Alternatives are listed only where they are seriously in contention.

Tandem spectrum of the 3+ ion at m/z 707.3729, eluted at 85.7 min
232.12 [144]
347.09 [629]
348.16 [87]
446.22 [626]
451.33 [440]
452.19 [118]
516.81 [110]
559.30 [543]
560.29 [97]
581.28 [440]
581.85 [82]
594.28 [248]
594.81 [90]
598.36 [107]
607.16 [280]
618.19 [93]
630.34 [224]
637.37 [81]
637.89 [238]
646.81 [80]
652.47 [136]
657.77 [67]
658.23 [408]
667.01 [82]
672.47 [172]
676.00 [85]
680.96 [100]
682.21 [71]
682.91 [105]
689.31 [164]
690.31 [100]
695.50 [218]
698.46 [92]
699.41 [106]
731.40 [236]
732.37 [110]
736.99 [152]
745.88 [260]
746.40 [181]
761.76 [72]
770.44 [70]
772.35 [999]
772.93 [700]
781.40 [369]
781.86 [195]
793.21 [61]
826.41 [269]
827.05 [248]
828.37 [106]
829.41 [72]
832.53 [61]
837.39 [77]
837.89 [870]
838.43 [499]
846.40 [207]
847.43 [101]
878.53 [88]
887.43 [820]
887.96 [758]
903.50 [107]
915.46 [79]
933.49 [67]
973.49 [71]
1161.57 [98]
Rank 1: (tmtpro)-ELGLDAEELDTALVDGR (99%)
Modifications: a TMTpro tag on the N-terminus | Elemental formula: C84[13C]7H151N21[15N]2O34 | Precursor mass error: -0.0 ppm | Matched intensity: 53% | Source protein: Protein-disulfide isomerase (KY5_1329, A0A291Q4B7) | Protein's organism: Streptomyces formicae
Interpreted peaks: 232.12 [y2]; 347.09 [y3]; 446.22 [y4]; 559.30 [y5]; 560.29 [y5 isotope]; 581.28 [b8++]; 630.34 [y6]; 637.89 [b9++]; 695.50 [b10++]; 699.41 [b4-H2O]; 731.40 [y7]; 732.37 [y7 isotope]; 736.99 [b11-H2O++]; 745.88 [b11++]; 772.35 [b12-H2O++]; 781.40 [b12++]; 832.53 [b5]; 837.89 [b13++]; 846.40 [y8]; 847.43 [y8 isotope]; 878.53 [b14-H2O++]; 887.43 [b14++]; 903.50 [b6]; 973.49 [b16++]; 1161.57 [b8]

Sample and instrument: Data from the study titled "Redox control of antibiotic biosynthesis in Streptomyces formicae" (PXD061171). Organism(s): Streptomyces formicae. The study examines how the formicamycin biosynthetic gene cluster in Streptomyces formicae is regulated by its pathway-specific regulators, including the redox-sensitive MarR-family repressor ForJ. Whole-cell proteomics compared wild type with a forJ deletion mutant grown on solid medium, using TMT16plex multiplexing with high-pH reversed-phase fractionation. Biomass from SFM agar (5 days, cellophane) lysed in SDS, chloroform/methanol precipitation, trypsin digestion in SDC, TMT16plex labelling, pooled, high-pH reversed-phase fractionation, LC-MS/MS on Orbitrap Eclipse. Sample conditions: material: whole-cell biomass; medium: SFM agar; time: 5 days growth. The proteins had been digested by trypsin. Acquired on Orbitrap Eclipse with CID. Fragments were measured at unit resolution, so match them within 0.5 m/z.